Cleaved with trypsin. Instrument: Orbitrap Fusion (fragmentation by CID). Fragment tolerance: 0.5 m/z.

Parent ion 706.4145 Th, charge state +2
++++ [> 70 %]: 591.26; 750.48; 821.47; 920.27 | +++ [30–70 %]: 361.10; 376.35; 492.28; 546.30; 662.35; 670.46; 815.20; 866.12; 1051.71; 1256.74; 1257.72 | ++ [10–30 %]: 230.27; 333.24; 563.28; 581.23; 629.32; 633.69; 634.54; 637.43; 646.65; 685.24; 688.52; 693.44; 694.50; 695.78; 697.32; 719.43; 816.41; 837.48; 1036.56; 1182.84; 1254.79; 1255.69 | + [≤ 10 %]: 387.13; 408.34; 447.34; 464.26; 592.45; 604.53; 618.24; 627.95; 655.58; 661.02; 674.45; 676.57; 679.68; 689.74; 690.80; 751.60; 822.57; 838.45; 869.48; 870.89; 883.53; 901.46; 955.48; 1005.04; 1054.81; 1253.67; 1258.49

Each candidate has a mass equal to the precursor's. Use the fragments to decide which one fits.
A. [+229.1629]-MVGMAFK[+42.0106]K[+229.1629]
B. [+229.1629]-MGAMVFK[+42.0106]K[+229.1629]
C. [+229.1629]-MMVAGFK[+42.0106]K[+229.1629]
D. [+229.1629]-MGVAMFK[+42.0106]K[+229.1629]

C. Matching b and y ions: 8 for A, 8 for B, 14 for C and 8 for D.

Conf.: almost certain, 99%
Ions assigned: {"333.24": "a1", "361.10": "b1", "376.35": "y1", "464.26": "a2", "492.28": "b2", "546.30": "y2", "563.28": "a3", "591.26": "b3", "592.45": "b3 13C", "662.35": "b4", "676.57": "y3-17", "693.44": "y3", "697.32": "p-18^2+", "719.43": "b5", "750.48": "y4", "751.60": "y4 13C", "821.47": "y5", "822.57": "y5 13C", "920.27": "y6", "1036.56": "b7", "1051.71": "y7"}